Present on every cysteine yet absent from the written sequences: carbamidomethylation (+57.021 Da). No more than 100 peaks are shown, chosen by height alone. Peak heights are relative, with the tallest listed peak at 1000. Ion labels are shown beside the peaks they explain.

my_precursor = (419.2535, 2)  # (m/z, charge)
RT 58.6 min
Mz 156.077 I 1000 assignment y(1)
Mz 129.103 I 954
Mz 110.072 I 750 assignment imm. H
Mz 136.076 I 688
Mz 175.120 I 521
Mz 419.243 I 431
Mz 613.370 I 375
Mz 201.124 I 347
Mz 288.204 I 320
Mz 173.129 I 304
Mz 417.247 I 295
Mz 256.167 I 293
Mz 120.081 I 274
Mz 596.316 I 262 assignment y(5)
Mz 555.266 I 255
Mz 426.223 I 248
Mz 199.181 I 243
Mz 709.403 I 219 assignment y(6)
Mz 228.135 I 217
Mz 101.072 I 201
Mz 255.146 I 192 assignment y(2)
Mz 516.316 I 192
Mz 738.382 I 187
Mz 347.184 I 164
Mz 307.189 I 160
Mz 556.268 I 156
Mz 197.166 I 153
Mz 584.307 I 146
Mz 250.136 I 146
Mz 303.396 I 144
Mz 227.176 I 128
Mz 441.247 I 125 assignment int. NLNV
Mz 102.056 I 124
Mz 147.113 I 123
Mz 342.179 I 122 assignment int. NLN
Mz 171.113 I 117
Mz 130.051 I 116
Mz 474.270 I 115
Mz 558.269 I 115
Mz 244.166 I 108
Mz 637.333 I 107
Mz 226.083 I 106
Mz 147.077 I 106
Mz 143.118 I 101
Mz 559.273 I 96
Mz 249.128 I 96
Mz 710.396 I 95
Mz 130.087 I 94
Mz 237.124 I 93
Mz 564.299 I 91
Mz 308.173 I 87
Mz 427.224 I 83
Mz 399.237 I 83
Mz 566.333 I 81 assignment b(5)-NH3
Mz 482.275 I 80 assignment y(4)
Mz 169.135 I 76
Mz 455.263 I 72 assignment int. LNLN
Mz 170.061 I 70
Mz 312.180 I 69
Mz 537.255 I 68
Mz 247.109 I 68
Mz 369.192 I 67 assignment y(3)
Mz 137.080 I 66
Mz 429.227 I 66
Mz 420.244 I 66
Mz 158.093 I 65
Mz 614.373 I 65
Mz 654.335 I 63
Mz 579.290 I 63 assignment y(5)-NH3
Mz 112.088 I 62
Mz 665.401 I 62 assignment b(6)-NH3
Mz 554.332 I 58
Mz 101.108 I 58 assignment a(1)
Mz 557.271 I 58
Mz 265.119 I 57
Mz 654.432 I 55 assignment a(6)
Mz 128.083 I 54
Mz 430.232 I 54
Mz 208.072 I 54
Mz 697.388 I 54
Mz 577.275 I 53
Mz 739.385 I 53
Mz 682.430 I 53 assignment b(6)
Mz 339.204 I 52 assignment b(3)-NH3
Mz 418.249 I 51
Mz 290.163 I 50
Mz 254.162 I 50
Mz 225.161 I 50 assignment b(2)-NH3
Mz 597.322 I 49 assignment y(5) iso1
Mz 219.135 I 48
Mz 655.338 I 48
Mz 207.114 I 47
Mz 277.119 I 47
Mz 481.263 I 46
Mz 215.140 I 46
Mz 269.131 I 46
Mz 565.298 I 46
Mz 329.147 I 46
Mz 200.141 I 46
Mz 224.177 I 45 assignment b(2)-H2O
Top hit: KLNLNVH [confident]
Modified residues: none
Chemical formula: C37H64N12O10
Error: +6.7 ppm
Backbone bonds with an ion: 6 of 6
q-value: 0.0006
Taxon: Drosophila melanogaster
Cleavage: one end was not made by the enzyme

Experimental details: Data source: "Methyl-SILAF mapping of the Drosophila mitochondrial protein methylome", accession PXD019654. Taxonomy: Drosophila melanogaster. Proteolysis was carried out with trypsin. Fragment ions were generated by HCD.